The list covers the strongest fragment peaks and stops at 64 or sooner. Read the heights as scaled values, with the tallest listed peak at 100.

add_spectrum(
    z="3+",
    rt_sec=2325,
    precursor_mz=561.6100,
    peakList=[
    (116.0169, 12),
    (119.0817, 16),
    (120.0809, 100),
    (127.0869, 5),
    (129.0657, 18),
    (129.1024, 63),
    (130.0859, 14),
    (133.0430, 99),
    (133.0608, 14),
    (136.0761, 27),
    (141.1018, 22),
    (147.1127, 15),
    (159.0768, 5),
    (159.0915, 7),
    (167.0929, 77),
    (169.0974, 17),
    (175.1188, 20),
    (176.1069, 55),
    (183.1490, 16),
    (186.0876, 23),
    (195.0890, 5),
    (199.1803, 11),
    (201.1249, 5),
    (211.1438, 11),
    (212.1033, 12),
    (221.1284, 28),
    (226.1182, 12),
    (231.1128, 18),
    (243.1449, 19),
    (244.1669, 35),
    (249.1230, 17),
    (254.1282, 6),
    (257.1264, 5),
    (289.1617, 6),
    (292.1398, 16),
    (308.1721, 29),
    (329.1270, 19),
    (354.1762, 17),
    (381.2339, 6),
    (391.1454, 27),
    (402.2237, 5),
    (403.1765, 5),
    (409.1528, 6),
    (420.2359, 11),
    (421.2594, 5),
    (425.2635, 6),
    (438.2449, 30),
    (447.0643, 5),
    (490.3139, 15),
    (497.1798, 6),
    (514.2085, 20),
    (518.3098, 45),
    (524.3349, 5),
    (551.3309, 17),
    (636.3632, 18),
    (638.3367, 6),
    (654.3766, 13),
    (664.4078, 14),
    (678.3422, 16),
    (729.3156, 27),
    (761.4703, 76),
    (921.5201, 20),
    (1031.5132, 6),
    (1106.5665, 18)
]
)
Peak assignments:
120.0809  immonium F
129.1024  y1-18
130.0859  y1-17
133.0430  immonium C(cam)
147.1127  y1
221.1284  a2
226.1182  PAG internal
231.1128  b2-18
244.1669  y2
249.1230  b2
257.1264  AGQ internal
329.1270  C(+57.02)PA internal
354.1762  PAGQ internal
381.2339  y6^2+
391.1454  b3-18
409.1528  b3
420.2359  y3-18
438.2449  y3
514.2085  PAGQC(+57.02) internal
518.3098  PIIH(+57.02) internal
551.3309  y4
664.4078  y5
761.4703  y6
1106.5665  y9
Top hit: FTC(+57.02)PAGQC(+57.02)PIIH(+57.02)PK - good, 90%
PTMs: carbamidomethylation on C3, carbamidomethylation on C8 and carbamidomethylation on H12
Molecular formula: C74H115N21O20S2
Calculated mass: 1681.8069 Da
Precursor error: +0.8 ppm
Intensity explained: 54%
Backbone bonds with an ion: 9 of 13
Protein match: phosphoenolpyruvate carboxykinase (GTP) (DPMN_174514, A0A9D4E6I1)
Position in protein: 427-440
Taxon: Dreissena polymorpha
Observed mass: 1681.808 Da
Residues whose order the peaks leave open: F1-T2, P4-A5, G6-C8

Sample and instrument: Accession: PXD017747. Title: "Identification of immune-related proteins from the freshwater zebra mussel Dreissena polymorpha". Biological source: Dreissena polymorpha. Proteins were digested with trypsin. The mass spectrometer was Q Exactive HF.